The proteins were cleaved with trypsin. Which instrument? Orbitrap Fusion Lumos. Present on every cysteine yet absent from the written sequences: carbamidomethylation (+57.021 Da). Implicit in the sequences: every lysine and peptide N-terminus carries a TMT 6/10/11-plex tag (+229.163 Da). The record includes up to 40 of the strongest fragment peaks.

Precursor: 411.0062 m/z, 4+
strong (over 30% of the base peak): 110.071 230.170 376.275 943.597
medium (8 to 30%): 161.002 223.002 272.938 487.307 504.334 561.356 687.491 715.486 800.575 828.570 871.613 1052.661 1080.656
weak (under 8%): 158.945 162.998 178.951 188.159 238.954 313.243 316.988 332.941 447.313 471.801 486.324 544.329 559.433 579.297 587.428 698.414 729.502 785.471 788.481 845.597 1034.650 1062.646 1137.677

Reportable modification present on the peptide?
No reportable modification.

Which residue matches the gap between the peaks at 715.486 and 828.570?
Gap of 113.084 observed, consistent with residue mass 113.084 for leucine or isoleucine (L/I).

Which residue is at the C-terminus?
K, that is, lysine.

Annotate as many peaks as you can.
376.275: y1
504.334: y2
561.356: y3
698.414: y4
587.428: b1
715.486: b2
828.570: b3
943.597: b4
1080.656: b5
1137.677: b6
486.324: y2-H2O
487.307: y2-NH3
544.329: y3-NH3
1062.646: b5-H2O
559.433: a1
687.491: a2
800.575: a3
1052.661: a5
110.071: immonium H
230.170: intact tag

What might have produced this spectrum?
KQLDHGQK
Conf.: 99%
Alternatives: none found

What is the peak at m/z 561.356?
The ion observed at m/z 561.356 is y3. It represents the last 3 residues (GQK), charge 1+.